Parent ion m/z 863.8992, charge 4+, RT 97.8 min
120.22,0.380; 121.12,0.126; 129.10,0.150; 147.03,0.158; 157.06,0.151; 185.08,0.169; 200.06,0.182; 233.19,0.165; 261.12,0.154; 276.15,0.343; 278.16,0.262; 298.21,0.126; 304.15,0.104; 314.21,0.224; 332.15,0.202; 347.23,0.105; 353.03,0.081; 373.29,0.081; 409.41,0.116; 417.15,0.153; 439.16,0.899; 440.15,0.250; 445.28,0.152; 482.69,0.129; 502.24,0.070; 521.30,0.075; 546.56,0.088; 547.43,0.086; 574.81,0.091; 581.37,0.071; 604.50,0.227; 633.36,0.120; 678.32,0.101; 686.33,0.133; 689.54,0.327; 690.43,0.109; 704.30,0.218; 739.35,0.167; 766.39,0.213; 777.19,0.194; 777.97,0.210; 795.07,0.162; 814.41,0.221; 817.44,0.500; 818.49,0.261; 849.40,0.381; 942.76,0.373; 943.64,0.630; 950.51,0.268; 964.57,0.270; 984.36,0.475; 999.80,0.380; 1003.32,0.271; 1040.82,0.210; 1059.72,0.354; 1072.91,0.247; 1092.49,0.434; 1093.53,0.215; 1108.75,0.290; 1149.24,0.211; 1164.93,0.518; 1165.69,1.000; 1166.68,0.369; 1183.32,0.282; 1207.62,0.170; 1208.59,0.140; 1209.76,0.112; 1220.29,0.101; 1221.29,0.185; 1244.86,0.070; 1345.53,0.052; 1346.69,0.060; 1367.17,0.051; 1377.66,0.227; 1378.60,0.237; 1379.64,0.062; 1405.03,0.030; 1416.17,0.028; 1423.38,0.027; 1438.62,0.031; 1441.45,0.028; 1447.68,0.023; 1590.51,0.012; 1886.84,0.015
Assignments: y1 at 147.03, y2 at 278.16, y6 at 739.35, y10 at 1207.62, y10++ at 604.50, y12 at 1377.66, y12++ at 689.54, y22++ at 1244.86, b2 at 304.15, b5 at 633.36, b6 at 704.30, b6++ at 353.03, b7 at 817.44, b7++ at 409.41, b8 at 964.57, b8++ at 482.69, b9 at 1092.49, b13++ at 777.19, b16++ at 943.64, b21+++ at 795.07, y1-H2O at 129.10, y2-NH3 at 261.12, y3-H2O at 373.29, b6-H2O at 686.33, b21-H2O++ at 1183.32, a2 at 276.15, imm. F at 120.22, b7 isotope at 818.49, b9 isotope at 1093.53, y10 isotope at 1208.59, y12 isotope at 1378.60
Best candidate: FRCPEALFQP[+15.9949]SFLGM[+15.9949]ESCGIHETTFNSIMK
Confidence in the match: unlikely
Precursor neutral mass: 3451.568 Da

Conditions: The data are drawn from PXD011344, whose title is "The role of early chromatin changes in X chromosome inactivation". The sample under study is from Mus musculus. The sample: strain: TX1072 female embryonic stem cell line or derived clone; material: embryonic stem cell nuclear extract; extract: anti-FLAG immunoprecipitation, on-bead digest. enzyme=trypsin. Mass spectrometer: Orbitrap Fusion. Fragmentation method: HCD. MS2 resolution: low (0.5 m/z tolerance).